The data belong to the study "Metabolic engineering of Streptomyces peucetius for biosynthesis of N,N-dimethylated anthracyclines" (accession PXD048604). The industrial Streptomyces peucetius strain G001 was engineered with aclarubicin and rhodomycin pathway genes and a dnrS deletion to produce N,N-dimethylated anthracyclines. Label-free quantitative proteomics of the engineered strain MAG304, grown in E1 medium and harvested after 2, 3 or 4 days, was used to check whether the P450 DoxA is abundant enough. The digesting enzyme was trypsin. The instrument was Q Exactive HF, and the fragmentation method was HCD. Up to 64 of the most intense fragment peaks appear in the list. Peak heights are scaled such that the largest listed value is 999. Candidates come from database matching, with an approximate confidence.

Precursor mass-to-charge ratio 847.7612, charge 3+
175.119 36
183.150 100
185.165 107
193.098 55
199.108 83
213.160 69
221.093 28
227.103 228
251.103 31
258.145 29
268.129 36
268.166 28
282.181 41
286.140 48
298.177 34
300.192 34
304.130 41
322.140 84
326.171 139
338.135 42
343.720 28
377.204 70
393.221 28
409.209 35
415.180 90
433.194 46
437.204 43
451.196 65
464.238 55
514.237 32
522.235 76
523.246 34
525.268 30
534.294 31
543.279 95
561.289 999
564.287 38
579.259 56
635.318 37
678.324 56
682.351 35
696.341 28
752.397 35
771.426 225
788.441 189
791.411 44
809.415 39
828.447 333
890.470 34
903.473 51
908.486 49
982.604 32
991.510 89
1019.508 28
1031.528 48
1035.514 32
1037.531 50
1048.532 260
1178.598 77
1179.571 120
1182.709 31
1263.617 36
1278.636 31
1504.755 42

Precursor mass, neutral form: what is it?
2540.262 Da, found by subtracting 1.00728 from the m/z and multiplying the difference by 3.

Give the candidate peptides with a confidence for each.
LVSYAFAGVEPEVMGYGPIPSTEK (almost certain, 99%)

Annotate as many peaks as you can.
  377.204 y3
  464.238 y4
  561.289 y5
  771.426 y7
  828.447 y8
  991.510 y9
  1048.532 y10
  1179.571 y11
  1278.636 y12
  1504.755 y14
  213.160 b2
  300.192 b3
  534.294 b5
  752.397 b7
  809.415 b8
  908.486 b9
  1037.531 b10
  1263.617 b12
  258.145 y2-H2O
  543.279 y5-H2O
  282.181 b3-H2O
  791.411 b8-H2O
  890.470 b9-H2O
  1019.508 b10-H2O
  185.165 a2
  193.098 int GY-CO
  199.108 int EP-CO
  221.093 int GY
  227.103 int EP
  251.103 int SY
  268.129 int GVE-H2O
  268.166 int GPI
  286.140 int GVE
  298.177 int IPS
  304.130 int SYA-H2O
  322.140 int SYA
  326.171 int VEP
  415.180 int PSTE
  514.237 int PEVMG

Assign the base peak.
m/z: 561.289 | Ion: y5 | Description: the last 5 residues (PSTEK), charge 1+

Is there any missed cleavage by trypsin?
The peptide contains none.

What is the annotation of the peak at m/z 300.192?
Assignment for m/z 300.192: b3, i.e. the first 3 residues (LVS), charge 1+.

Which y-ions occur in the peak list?
y3, y4, y5, y7, y8, y9, y10, y11, y12 and y14.